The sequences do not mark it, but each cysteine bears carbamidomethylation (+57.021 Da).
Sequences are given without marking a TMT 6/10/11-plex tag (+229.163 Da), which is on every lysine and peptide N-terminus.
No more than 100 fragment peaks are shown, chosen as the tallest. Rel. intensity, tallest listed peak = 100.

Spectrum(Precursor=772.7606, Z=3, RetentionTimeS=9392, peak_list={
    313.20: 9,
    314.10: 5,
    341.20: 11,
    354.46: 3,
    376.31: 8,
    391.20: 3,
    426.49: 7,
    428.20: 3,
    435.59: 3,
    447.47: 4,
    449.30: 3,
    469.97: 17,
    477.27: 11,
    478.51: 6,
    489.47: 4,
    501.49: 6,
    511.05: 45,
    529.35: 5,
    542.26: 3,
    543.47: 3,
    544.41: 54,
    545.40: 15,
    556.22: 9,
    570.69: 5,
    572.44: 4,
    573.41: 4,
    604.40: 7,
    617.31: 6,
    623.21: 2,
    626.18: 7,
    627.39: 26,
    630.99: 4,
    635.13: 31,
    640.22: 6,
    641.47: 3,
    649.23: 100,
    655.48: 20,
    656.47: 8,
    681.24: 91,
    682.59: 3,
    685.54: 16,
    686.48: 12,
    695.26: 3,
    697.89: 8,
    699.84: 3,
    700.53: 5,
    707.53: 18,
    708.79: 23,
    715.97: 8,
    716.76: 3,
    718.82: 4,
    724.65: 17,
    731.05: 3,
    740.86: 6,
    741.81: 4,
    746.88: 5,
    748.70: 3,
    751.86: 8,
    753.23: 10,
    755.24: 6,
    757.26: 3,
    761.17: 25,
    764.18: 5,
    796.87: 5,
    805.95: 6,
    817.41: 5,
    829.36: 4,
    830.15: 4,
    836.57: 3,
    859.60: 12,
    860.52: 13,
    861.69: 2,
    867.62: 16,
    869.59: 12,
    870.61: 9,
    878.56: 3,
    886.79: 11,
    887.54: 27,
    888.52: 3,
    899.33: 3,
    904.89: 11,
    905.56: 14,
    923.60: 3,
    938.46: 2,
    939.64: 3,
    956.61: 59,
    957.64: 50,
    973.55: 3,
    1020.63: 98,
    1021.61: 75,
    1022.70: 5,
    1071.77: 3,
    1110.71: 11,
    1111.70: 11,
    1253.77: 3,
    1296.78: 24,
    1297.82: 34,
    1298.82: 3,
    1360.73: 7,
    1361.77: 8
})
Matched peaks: y1 +K = 376.31 | y2 +A = 447.47 | y3 +P = 544.41 | y4 +Y = 707.53 | y5 +E = 836.57 | y6 +S = 923.60 | y7 +P = 1020.63 | y7++ = 511.05 | y10 +PGW = 1360.73 | y10++ = 681.24 | y11++ +S = 724.65 | b5 = 655.48 | b7 +IT = 869.59 | b8 +S = 956.61 | b10 +PG = 1110.71 | b10++ = 556.22 | b11 +W = 1296.78 | b11++ = 649.23 | b12++ +P = 697.89 | y6-H2O = 905.56 | y3 M+1 = 545.40 | b5 M+1 = 656.47 | b7 M+1 = 870.61 | y7 M+1 = 1021.61
Match: APSGIITSPGWPSEYPAK, probability 99%
PTMs: only the fixed ones; Chemical formula: C102[13C]8H168N22[15N]2O30; Precursor mass error: +1.4 ppm; Share of listed intensity explained: 54%; Taxon: Homo sapiens; Observed mass: 2315.260 Da; Stretches of unproven order: A1-I5, I6-T7, P9-G10

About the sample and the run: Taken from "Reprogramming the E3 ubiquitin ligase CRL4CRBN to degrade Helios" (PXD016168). Sample source (organism): Homo sapiens. Cleavage enzyme: trypsin. Fragment spectra were generated by CID and measured on Orbitrap Fusion Lumos. The fragment scans are low resolution (about ±0.5 m/z).